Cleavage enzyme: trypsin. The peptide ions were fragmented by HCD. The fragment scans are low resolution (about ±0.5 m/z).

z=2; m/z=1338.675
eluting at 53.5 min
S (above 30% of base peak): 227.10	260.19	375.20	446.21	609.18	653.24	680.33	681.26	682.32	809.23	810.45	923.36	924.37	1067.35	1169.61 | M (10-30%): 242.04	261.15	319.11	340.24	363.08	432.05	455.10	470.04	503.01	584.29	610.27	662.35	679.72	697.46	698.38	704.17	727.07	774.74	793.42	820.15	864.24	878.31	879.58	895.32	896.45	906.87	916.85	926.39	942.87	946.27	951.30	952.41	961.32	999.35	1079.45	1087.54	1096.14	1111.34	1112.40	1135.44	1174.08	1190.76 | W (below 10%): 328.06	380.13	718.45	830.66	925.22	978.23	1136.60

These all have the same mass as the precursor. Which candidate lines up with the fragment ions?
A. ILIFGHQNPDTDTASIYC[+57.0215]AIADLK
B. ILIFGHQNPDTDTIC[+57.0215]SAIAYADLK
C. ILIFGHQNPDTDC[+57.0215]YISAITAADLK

Selected: B, ILIFGHQNPDTDTIC[+57.0215]SAIAYADLK. Matched b and y ion counts: 11 for A, 20 for B and 10 for C.

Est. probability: 0.99
Labelled peaks:
b2 227.10
y2-H2O 242.04
y2 260.19
b3 340.24
y3 375.20
y4 446.21
y5 609.18
y5 isotope 610.27
y6 680.33
b6 681.26
b6 isotope 682.32
y7 793.42
b8 923.36
b8 isotope 924.37
y19^2+ 1067.35
y10 1111.34
b10 1135.44
b10 isotope 1136.60